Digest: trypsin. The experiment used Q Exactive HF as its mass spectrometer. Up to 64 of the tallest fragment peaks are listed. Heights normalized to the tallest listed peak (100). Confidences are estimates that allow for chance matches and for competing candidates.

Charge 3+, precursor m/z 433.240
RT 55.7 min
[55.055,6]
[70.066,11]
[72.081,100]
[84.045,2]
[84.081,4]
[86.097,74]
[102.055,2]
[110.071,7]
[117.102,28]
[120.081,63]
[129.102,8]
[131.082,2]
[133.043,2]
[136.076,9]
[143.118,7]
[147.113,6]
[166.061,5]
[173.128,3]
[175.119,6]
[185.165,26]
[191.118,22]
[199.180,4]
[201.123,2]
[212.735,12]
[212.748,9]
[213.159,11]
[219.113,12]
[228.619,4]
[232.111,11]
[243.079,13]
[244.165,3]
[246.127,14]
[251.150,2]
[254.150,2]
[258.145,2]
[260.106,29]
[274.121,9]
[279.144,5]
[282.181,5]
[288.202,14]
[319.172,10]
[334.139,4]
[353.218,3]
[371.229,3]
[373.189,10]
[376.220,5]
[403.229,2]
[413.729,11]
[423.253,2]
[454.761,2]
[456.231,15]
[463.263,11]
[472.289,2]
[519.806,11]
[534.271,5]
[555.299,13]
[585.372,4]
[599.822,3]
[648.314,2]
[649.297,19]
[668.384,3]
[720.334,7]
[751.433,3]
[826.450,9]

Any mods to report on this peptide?
Yes, carbamidomethylation on C2.

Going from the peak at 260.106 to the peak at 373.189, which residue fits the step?
Measured gap 113.083 versus residue mass 113.084: a match to leucine or isoleucine (L/I).

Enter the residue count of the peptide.
Peptide length = 12 residues.

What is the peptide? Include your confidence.
  VC(cam)LVGTIVHGSR (0.99)

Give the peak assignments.
72.081: V immonium
86.097: L/I immonium
110.071: H immonium
133.043: C(cam) immonium
175.119: y1
185.165: int LV-CO
213.159: int LV
228.619: y4(2+)
232.111: a2
246.127: int C(cam)L-CO
258.145: int VGT
260.106: b2
274.121: int C(cam)L
319.172: y3
371.229: int LVGT
373.189: b3
413.729: y8(2+)
456.231: y4
463.263: y9(2+)
519.806: y10(2+)
555.299: y5
599.822: y11(2+)
668.384: y6
826.450: y8

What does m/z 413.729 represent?
The ion at m/z 413.729 is y8(2+), corresponding to the last 8 residues (GTIVHGSR), charge 2+.

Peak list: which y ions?
y1, y3, y4, y5, y6, y8, y9, y10 and y11.

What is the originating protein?
CN hydrolase domain-containing protein (CNAG_06067, J9VY02), residues 93 to 104.